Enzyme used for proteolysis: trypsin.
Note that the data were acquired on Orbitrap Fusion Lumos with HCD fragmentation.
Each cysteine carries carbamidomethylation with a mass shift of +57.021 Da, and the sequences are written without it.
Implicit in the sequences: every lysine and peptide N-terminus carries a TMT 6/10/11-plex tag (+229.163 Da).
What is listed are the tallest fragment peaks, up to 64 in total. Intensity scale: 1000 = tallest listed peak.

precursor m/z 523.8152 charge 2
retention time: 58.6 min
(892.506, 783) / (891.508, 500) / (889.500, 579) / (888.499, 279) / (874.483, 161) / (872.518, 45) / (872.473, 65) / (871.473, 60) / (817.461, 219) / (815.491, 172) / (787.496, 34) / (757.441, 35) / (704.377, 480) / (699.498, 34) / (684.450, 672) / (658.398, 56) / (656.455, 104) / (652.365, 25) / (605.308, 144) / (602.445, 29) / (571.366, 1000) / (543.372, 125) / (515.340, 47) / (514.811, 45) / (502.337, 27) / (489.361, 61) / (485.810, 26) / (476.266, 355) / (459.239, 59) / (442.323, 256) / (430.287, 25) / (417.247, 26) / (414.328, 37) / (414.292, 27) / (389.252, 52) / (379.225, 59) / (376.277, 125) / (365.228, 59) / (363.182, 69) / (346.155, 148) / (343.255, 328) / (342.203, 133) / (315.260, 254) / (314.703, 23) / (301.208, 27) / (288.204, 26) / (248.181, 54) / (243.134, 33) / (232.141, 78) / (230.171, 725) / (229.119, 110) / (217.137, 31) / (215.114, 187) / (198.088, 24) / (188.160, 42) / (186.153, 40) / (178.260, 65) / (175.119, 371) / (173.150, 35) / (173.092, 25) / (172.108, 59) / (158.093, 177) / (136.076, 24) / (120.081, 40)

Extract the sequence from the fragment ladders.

Given a precursor m/z of 523.8152 and a charge of 2+, the neutral mass equals 1045.616 Da.

y ladder, starting at 19.018 for water plus a proton, read from the C-terminus:
y1 175.119: +156.101 = R
y2 232.141: +57.022 = G
y3 363.182: +131.041 = M
y4 476.266: +113.084 = L/I
y5 605.308: +129.042 = E
y6 704.377: +99.069 = V
Subtract the last y ion from the whole peptide (MH+): 342.25 = L/I with the terminal +229.16

b ladder from the N-terminus, baseline proton = 1.007:
b1 343.255: +342.248 = L/I with the terminal +229.16
b2 442.323: +99.068 = V
b3 571.366: +129.043 = E
b4 684.450: +113.084 = L/I
b5 815.491: +131.041 = M
b6 872.518: +57.027 = G
The last b ion falls 156.09 short of MH+ minus water, which corresponds to R

The matched peptide is IVELMGR, calculated mass 1045.616 Da. The mass differences alone cannot distinguish L from I.

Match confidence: confident
Identified fragments: 158.093 is y_1-NH3; 175.119 is y_1; 215.114 is y_2-NH3; 229.119 is VE internal; 230.171 is tag ion; 232.141 is y_2; 243.134 is EL internal; 315.260 is a_1; 342.203 is VEL internal; 343.255 is b_1; 346.155 is y_3-NH3; 363.182 is y_3; 414.328 is a_2; 442.323 is b_2; 459.239 is y_4-NH3; 476.266 is y_4; 514.811 is precursor-H2O++; 543.372 is a_3; 571.366 is b_3; 605.308 is y_5; 656.455 is a_4; 684.450 is b_4; 704.377 is y_6; 787.496 is a_5; 815.491 is b_5; 872.518 is b_6